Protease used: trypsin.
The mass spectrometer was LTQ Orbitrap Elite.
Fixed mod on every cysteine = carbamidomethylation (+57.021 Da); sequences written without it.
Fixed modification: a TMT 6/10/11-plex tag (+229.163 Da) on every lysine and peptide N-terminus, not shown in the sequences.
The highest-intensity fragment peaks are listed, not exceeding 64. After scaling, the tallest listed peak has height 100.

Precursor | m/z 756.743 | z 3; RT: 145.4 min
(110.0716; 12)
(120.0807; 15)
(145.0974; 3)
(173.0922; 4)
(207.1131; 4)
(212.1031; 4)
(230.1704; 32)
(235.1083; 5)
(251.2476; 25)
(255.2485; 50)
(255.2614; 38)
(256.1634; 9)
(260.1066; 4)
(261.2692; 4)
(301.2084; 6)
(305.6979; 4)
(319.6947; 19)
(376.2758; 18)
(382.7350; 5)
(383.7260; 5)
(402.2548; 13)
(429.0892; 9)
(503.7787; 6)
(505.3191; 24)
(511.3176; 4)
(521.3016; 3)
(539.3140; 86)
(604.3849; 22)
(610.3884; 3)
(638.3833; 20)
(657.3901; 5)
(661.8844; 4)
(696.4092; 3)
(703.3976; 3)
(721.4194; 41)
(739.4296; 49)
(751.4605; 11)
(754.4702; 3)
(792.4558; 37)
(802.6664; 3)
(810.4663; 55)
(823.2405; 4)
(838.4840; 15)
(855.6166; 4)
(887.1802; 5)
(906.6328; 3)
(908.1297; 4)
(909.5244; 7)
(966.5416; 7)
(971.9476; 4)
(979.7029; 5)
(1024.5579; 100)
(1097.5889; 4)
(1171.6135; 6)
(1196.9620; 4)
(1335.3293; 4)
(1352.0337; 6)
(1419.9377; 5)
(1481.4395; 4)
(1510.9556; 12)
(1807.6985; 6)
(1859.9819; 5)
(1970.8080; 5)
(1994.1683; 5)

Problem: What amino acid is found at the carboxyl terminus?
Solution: K, lysine.

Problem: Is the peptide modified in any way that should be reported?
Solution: Nope.

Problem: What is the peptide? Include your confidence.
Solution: ATHVTAVDFMQSFVEK
Conf.: near certain, 99%

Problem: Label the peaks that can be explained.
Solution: 1024.5579 (b8), 539.3140 (b3), 810.4663 (b6), 739.4296 (b5), 721.4194 (b5-H2O), 792.4558 (b6-H2O), 230.1704 (tag ion), 505.3191 (y2), 604.3849 (y3), 638.3833 (b4), 319.6947 (b4++), 376.2758 (y1), 120.0807 (imm F), 838.4840 (y5), 402.2548 (b2), 110.0716 (imm H), 751.4605 (y4), 909.5244 (b7), 966.5416 (y6), 503.7787 (b8-H2O++), 301.2084 (b1), 1171.6135 (b9), 235.1083 (SF internal), 511.3176 (a3), 173.0922 (TA internal), 207.1131 (SF-CO internal), 1097.5889 (y7), 260.1066 (MQ internal), 521.3016 (b3-H2O), 145.0974 (TA-CO internal), 610.3884 (a4)

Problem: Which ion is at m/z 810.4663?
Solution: You are looking at b6 at m/z 810.4663, which corresponds to the first 6 residues (ATHVTA), charge 1+.

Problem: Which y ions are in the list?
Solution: y1, y2, y3, y4, y5, y6 and y7.

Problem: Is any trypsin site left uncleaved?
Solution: Missed cleavages: none.